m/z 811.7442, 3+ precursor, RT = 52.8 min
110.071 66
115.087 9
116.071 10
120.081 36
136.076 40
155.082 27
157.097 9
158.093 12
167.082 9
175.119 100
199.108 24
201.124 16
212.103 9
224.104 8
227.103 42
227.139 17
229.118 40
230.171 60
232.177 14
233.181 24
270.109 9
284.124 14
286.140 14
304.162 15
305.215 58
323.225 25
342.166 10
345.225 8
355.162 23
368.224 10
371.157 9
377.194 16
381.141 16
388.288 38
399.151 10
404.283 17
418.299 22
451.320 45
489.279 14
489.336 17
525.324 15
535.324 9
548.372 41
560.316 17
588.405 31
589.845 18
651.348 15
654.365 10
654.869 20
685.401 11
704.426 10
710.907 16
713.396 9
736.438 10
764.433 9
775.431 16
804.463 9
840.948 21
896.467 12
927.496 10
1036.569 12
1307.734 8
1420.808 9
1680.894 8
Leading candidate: [Acetyl]-ALDGPEQMELEEGK[TMTpro]AGSGLR, 0.99
PTMs: acetylation on the N-terminus and a TMTpro tag on K14
Chemical formula: C96[13C]7H170N26[15N]2O37S
Theoretical neutral mass: 2432.2178 Da
Mass error: -2.9 ppm
Neutral mass: 2432.211 Da
Order not shown by the fragments: A1-L2, G4-Q7, G13-K14, G16-S17, G18-L19
Peak identities: 175.119 -> y1; 305.215 -> tag ion; 355.162 -> int(PEQ); 840.948 -> y13^2; 589.845 -> y9^2; 560.316 -> y6; 227.139 -> b2; 710.907 -> y11^2; 775.431 -> y12^2; 525.324 -> y8^2; 286.140 -> int(LDG); 284.124 -> int(GPE); 489.279 -> y5; 896.467 -> y14-NH3^2; 158.093 -> y1-NH3; 654.365 -> y10^2; 399.151 -> int(DGPE); 342.166 -> b3; 1420.808 -> y11; 270.109 -> int(DGP); 1680.894 -> y13; 345.225 -> y3; 1307.734 -> y10

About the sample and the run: The sample is from Homo sapiens. Conditions of this sample: strain: LNCaP; material: nuclear lysate. Protease for the digest: trypsin. Instrument = Orbitrap Exploris 480; fragmentation = HCD.